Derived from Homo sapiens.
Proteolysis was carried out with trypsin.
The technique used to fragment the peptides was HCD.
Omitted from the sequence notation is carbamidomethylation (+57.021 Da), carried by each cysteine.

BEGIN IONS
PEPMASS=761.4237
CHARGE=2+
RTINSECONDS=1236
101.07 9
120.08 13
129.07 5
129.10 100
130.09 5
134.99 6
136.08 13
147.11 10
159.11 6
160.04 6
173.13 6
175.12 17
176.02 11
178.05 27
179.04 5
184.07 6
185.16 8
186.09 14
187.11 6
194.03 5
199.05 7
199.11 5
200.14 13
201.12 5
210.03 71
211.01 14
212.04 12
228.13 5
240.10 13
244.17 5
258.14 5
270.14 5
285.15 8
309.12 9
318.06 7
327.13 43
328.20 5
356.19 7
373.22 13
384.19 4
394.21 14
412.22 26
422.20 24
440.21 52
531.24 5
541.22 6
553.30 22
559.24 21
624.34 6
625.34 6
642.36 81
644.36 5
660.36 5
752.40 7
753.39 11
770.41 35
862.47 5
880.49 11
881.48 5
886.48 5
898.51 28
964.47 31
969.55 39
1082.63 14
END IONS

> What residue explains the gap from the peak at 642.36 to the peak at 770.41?
For a gap of 128.05, the match is glutamine (Q), with residue mass 128.06.

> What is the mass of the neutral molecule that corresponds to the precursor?
First m/z − 1.00728, then × 2: 1520.833 Da.

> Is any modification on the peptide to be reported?
Yes, the peptide is modified: cyclisation to pyroglutamate on the N-terminus.

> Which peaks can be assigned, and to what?
y1 +R = 175.12; y3 +PT = 373.22; y6 +PAT = 642.36; y7 +Q = 770.41; y8 +K = 898.51; y9 +A = 969.55; y10 +L = 1082.63; b2 +(pyro)-QQ = 240.10; b3 +S = 327.13; b4 +L = 440.21; b5 +L = 553.30; b6 +A = 624.34; b8 +KQ = 880.49; y3-NH3 = 356.19; y7-NH3 = 753.39; y8-NH3 = 881.48; b3-H2O = 309.12; b4-H2O = 422.20; b8-H2O = 862.47; a4 = 412.22; int. SL-CO = 173.13; int. TP = 199.11; int. AK = 200.14; int. SL = 201.12; int. PAT = 270.14; int. AKQ = 328.20; Q immonium = 101.07

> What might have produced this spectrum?
(pyro)-QQSLLAKQPATPTR
How sure: confident, 99%

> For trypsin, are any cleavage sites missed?
1: after K7.